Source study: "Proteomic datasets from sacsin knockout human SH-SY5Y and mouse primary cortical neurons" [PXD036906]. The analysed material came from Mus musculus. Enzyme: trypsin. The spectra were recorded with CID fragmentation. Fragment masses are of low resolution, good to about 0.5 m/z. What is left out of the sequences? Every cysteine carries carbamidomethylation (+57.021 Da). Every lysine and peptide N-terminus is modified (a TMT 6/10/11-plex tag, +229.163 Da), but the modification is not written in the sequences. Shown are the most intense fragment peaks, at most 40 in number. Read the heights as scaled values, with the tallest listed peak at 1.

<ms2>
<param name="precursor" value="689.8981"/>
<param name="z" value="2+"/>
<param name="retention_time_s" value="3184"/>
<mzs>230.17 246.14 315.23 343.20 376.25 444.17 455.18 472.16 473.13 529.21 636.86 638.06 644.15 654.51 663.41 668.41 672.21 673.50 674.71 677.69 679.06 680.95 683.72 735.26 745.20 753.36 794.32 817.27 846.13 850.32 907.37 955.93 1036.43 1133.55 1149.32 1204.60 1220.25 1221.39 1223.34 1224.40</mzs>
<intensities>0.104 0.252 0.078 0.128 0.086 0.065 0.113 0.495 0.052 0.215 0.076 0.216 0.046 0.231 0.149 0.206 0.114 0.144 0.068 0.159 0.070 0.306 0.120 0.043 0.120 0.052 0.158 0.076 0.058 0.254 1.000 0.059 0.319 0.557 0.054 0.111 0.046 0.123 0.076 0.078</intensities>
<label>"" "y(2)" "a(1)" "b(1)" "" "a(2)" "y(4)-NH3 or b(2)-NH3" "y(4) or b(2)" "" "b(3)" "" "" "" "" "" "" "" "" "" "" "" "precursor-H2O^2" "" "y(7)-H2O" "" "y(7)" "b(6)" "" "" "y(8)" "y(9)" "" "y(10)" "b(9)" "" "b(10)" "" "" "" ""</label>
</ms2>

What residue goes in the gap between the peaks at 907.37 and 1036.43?
With a residue mass of 129.04, glutamate (E) matches the gap of 129.06.

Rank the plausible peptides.
LEGPPALPEAR
Confidence: high, 99%

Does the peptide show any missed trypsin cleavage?
None present.

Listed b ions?
b1, b3, b6, b9 and b10.

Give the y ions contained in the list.
y2, y7, y8, y9 and y10.

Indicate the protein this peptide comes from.
Pentatricopeptide repeat-containing protein 1, mitochondrial (Ptcd1, Q8C2E4), residues 393 to 403; it is shared, with other genes numbering 1.